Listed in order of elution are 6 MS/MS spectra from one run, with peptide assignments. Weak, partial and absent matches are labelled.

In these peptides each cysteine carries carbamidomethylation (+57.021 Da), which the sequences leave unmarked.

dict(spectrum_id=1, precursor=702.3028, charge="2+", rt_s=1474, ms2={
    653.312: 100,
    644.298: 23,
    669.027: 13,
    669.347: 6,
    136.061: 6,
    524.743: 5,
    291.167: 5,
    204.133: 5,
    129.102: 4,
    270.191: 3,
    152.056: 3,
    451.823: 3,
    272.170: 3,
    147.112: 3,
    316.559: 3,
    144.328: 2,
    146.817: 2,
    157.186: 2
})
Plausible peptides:
1. RLS[Phospho]QSMESNSGK [very low]
2. RLSQS[Phospho]MESNSGK [very low]
3. RLSQSMES[Phospho]NSGK [very low]
These differ only in where the modification sits.
Labelled peaks under the best match: parent-H3PO4++ at 653.312, y3 at 291.167, y2 at 204.133, y1-H2O at 129.102, b2 at 270.191, y1 at 147.112

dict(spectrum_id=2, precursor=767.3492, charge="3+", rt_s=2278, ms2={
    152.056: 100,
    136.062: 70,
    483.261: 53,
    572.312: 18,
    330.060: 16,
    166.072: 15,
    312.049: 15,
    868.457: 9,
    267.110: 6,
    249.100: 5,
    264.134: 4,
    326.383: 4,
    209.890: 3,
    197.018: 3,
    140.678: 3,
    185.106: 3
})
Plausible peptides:
1. EHYPVSSPSS[Phospho]PSPPAQPGGVSR [very low]
2. EHYPVSS[Phospho]PSSPSPPAQPGGVSR [very low]
3. EHYPVSSPSSPS[Phospho]PPAQPGGVSR [very low]
4. EHYPVS[Phospho]SPSSPSPPAQPGGVSR [very low]
These differ only in where the modification sits.
Labelled peaks under the best match: y10++ at 483.261, y6 at 572.312, y9 at 868.457, b2 at 267.110, b2-H2O at 249.100

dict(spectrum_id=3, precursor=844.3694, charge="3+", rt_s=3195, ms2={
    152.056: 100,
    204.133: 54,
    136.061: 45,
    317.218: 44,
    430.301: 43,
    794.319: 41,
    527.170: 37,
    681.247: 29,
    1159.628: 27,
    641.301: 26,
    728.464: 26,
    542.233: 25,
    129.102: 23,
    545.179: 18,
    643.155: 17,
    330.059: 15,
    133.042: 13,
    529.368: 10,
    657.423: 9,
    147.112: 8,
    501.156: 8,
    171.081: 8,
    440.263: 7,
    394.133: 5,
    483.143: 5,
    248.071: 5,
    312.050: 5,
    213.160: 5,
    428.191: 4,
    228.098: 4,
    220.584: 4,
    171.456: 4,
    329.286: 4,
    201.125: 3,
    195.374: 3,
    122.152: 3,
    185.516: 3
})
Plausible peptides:
1. TS[Phospho]GSDDPGICSNTDSTQAQVLLGK [low]
2. TSGS[Phospho]DDPGICSNTDSTQAQVLLGK [very low]
3. T[Phospho]SGSDDPGICSNTDSTQAQVLLGK [very low]
These differ only in where the modification sits.
Labelled peaks under the best match: y2 at 204.133, y3 at 317.218, y4 at 430.301, y11 at 1159.628, y7 at 728.464, y1-H2O at 129.102, b6-H3PO4 at 545.179, b6 at 643.155, immonium C(cam) at 133.042, y5 at 529.368, y6 at 657.423, y1 at 147.112, b3-H3PO4 at 228.098

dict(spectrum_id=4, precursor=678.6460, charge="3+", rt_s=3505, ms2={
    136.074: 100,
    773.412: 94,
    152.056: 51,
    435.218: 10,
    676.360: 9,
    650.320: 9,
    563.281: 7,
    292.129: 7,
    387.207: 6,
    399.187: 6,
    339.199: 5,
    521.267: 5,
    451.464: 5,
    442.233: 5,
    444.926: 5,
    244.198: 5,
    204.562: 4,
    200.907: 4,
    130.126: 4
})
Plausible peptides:
1. LSCSELS[Phospho]LYQPLQNSSK [very low]
2. LS[Phospho]CSELSLYQPLQNSSK [very low]
3. LSCS[Phospho]ELSLYQPLQNSSK [very low]
4. LSCSELSLY[Phospho]QPLQNSSK [very low]
These differ only in where the modification sits.
Labelled peaks under the best match: immonium Y at 136.074, y7 at 773.412, y4 at 435.218, y6 at 676.360, y5 at 563.281, internal YQ at 292.129, y7++ at 387.207, internal QPL at 339.199, y8-H2O++ at 442.233

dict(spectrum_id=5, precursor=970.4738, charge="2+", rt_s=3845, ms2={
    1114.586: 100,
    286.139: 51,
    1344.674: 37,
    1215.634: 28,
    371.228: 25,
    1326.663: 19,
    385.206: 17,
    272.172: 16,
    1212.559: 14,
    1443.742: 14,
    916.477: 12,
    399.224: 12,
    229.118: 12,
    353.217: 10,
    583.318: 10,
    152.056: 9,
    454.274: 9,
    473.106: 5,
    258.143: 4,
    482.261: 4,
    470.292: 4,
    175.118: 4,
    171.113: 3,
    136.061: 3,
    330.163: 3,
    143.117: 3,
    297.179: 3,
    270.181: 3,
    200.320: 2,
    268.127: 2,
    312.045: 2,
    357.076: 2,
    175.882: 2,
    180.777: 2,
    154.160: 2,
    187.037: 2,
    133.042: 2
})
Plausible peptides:
1. LDGLVETPTGYIES[Phospho]LPR [very high]
PTMs: phosphorylation on S14
Theoretical neutral mass: 1938.9340 Da
Labelled peaks: y10-H3PO4 at 1114.586, b3 at 286.139, y12-H3PO4 at 1344.674, y11-H3PO4 at 1215.634, a4 at 371.228, internal DGLV at 385.206, y2 at 272.172, y10 at 1212.559, y13-H3PO4 at 1443.742, y8-H3PO4 at 916.477, b4 at 399.224, b2 at 229.118, y5-H3PO4 at 583.318, y4-H3PO4 at 454.274, a3 at 258.143, y1 at 175.118, internal GL at 171.113, internal VET at 330.163, internal GL-CO at 143.117, internal GLV at 270.181, b3-H2O at 268.127

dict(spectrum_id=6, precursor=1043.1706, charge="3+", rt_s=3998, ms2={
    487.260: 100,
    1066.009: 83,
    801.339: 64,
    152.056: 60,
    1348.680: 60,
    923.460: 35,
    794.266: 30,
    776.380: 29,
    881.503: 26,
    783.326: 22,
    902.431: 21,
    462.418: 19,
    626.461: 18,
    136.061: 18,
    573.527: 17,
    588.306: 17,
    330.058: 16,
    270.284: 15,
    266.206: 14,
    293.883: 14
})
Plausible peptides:
1. VVLGDGVQLPPGDYSTT[Phospho]PGGTLFSTTPGGTR [very low]
2. VVLGDGVQLPPGDY[Phospho]STTPGGTLFSTTPGGTR [very low]
3. VVLGDGVQLPPGDYS[Phospho]TTPGGTLFSTTPGGTR [very low]
4. VVLGDGVQLPPGDYST[Phospho]TPGGTLFSTTPGGTR [very low]
These differ only in where the modification sits.
Labelled peaks under the best match: y5 at 487.260, y14 at 1348.680, y9 at 923.460, y8 at 776.380, b9 at 881.503, y6 at 588.306

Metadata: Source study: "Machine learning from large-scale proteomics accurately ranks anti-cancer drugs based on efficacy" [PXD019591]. Sampled organism(s): Homo sapiens. Experimental condition: material: cancer cell line. The proteins were cleaved with trypsin. Instrument: Q Exactive Plus.